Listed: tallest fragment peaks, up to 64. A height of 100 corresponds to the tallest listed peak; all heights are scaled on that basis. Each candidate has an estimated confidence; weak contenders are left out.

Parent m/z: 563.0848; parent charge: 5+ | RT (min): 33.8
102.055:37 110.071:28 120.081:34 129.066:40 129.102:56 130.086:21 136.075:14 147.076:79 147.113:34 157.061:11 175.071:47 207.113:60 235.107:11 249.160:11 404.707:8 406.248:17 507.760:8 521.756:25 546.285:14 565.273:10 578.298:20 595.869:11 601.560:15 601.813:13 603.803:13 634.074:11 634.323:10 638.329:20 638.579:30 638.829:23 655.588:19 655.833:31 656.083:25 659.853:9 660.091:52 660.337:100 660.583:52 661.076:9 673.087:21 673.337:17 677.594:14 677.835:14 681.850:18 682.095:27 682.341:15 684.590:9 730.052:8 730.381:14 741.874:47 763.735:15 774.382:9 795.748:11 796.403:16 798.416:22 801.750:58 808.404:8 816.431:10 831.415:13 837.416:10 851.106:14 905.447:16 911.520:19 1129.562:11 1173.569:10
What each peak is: 147.113 is y1; 406.248 is y3; 546.285 is y8²⁺; 603.803 is y9²⁺; 660.337 is y10²⁺; 741.874 is y11²⁺; 798.416 is y12²⁺; 578.298 is y13³⁺; 730.052 is y17³⁺; 763.735 is y18³⁺; 801.750 is y19³⁺; 175.071 is b2; 129.102 is y1-H2O; 130.086 is y1-NH3; 157.061 is b2-H2O; 147.076 is a2; 102.055 is immonium E; 110.071 is immonium H; 120.081 is immonium F; 136.075 is immonium Y; 730.381 is y17³⁺ isotope
Putative peptide: SSSFNTGRIEHLYLDEWVRDMKK - confident, 99%
PTMs: none; Calculated mass: 2810.3810 Da; Mass error: +2.4 ppm; Cleavages seen: 12 of 22; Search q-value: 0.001; Protein: GDP-mannose 4,6-dehydratase (gmd, B2URI9); Measured neutral mass: 2810.388 Da; Order not fixed by the main ion series: S3-F4, G7-E10, E16-D20, M21-K22

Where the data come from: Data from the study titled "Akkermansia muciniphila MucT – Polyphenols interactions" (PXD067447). The sample was sourced from Akkermansia muciniphila ATCC BAA-835. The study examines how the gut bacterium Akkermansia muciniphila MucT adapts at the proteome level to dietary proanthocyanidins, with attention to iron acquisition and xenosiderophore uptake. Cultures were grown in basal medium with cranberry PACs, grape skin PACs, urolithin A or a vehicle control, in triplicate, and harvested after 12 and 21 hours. Sample details: strain: MucT (ATCC BAA-835); material: cells; medium: basal medium; treatment: vehicle control; time: 21 h. Digestion of the proteins employed trypsin. Fragmentation by HCD; spectra measured on Orbitrap Exploris 480.